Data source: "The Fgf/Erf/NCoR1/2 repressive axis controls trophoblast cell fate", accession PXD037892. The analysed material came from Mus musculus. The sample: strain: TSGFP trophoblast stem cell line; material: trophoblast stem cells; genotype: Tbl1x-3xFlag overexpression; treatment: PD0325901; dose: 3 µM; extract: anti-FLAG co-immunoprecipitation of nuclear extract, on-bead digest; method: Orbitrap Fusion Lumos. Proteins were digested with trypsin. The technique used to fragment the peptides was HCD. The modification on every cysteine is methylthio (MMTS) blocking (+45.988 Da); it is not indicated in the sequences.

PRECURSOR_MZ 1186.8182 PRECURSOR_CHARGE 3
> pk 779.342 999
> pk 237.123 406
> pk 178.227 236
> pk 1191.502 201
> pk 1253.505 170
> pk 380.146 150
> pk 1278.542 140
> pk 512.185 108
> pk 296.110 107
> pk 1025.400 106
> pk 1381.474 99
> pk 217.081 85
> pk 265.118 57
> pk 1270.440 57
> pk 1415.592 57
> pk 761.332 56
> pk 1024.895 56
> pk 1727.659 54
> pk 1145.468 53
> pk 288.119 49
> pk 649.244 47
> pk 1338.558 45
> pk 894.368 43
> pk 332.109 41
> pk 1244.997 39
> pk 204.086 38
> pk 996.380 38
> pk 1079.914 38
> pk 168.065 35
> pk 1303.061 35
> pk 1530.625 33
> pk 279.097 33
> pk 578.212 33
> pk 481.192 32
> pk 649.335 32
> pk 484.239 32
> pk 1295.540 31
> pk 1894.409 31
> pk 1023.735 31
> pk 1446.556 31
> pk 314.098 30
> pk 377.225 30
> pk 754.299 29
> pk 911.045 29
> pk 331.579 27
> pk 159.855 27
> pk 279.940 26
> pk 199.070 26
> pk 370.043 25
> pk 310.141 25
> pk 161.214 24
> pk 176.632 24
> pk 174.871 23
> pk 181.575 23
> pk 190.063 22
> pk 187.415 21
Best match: TYDTDASEAVSEIQGPCSENHSPAEDPGLSECK, probability 99%
Precursor error: +3.2 ppm | Share of listed intensity explained: 76% | Backbone bonds with an ion: 15 of 32 | Organism: Mus musculus | Neutral mass: 3557.433 Da | Order not shown by the fragments: T1-Y2, D5-E8, A9-V10, S11-E12, I13-Q14, P16-N20, P23-E25, P27-L29, S30-E31, C32-K33
Peak labels: 296.110 -> y2, 512.185 -> y4, 779.342 -> y7, 894.368 -> y8, 1191.502 -> y11, 1278.542 -> y12, 1415.592 -> y13, 996.380 -> y18(2+), 1024.895 -> y19(2+), 1145.468 -> y21(2+), 1253.505 -> y23(2+), 1338.558 -> y25(2+), 265.118 -> b2, 380.146 -> b3, 481.192 -> b4, 761.332 -> y7-H2O, 1079.914 -> y20-H2O(2+), 1244.997 -> y23-NH3(2+), 1530.625 -> y29-H2O(2+), 578.212 -> b5-H2O, 649.244 -> b6-H2O, 237.123 -> a2, 199.070 -> int. DT-H2O, 217.081 -> int. DT, 279.097 -> int. YD, 288.119 -> int. TDA, 314.098 -> int. DTD-H2O, 332.109 -> int. DTD, 484.239 -> int. PGLSE, 1025.400 -> y19(2+)+i